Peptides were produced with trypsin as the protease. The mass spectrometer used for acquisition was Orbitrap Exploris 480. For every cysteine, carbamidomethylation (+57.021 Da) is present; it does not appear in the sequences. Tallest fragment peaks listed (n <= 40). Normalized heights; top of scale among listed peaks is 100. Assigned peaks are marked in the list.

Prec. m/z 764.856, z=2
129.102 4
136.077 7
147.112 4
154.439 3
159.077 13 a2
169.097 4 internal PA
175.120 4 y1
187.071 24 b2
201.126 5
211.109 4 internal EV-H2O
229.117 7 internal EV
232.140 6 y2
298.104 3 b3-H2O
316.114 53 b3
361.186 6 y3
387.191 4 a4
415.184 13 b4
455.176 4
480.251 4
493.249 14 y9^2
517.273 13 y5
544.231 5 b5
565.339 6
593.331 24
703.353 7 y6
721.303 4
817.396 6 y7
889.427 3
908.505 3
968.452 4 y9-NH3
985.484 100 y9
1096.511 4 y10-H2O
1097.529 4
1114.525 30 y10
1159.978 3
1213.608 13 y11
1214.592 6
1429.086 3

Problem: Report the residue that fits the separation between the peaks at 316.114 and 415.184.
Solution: Observed 99.070, residue mass 99.068, matched to valine (V).

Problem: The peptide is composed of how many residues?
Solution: Residue count: 14.

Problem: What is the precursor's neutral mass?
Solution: Taking the proton mass 1.00728 off the m/z and then multiplying by 2 gives 1527.697 Da.

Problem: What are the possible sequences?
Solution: DAEVEPANWGVEGR 99%

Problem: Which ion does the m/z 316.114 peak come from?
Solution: The peak at m/z 316.114 is assigned to b3, which represents the first 3 residues (DAE), charge 1+.